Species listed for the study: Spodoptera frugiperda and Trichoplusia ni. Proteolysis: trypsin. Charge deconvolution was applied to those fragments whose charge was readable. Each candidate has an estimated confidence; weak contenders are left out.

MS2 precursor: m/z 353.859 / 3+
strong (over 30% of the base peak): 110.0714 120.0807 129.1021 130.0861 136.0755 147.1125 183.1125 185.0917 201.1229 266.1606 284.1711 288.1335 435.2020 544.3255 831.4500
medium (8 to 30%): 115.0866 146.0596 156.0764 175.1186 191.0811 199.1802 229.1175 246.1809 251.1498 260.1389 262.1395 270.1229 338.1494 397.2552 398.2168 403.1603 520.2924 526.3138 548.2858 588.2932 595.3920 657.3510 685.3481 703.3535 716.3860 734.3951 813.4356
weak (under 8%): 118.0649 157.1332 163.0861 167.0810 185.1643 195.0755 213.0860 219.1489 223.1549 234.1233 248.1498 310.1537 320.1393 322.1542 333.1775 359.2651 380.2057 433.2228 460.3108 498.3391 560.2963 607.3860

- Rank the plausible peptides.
  IDPW[+3.9949]FLHK (confidence 90%)

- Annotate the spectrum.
  110.0714 [imm. H], 147.1125 [y(1)], 831.4500 [y(6)], 129.1021 [y(1)-18], 130.0861 [y(1)-17], 284.1711 [y(2)], 266.1606 [y(2)-18], 120.0807 [imm. F], 435.2020 [int PW[+3.9949]F], 544.3255 [y(4)], 201.1229 [a(2)], 734.3951 [y(5)], 398.2168 [int FLH], 229.1175 [b(2)], 548.2858 [int PW[+3.9949]FL], 397.2552 [y(3)], 403.1603 [int DPW[+3.9949]], 685.3481 [int PW[+3.9949]FLH], 588.2932 [int W[+3.9949]FLH], 526.3138 [y(4)-18]